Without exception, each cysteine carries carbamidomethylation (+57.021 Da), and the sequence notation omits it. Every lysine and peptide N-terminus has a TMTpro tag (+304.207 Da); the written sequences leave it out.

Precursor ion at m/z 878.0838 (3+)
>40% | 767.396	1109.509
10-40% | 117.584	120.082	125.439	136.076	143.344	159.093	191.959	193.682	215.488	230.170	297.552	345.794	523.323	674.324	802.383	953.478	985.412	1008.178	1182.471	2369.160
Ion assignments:
| m/z | ion |
|---|---|
| 674.32 | y6 |
| 802.38 | y7 +Q |
| 1109.51 | y10 +GSY |
| 523.32 | b2 +AF |
| 767.40 | b4 +ED |
| 953.48 | b5 +W |
| 120.08 | imm F |
| 136.08 | imm Y |
| 159.09 | imm W |
Possible peptides:
- AFEDWLNDDLGSYQGAQENR: 90%
PTMs: only the fixed ones; Molecular formula: C108[13C]7H167N29[15N]2O40; Precursor error: +5.1 ppm; Matched intensity: 66%; Bond coverage: 6 of 19; From protein: ADP-ribosylation factor GTPase-activating protein 1 (Arfgap1, Q9EPJ9); Protein's organism: Mus musculus

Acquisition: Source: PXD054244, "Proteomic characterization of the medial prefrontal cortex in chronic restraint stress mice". Organism of origin: Mus musculus. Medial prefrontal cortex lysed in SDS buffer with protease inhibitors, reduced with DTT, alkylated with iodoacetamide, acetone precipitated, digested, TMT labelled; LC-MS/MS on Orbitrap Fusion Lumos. The digest was prepared with trypsin. Measured on Orbitrap Fusion Lumos.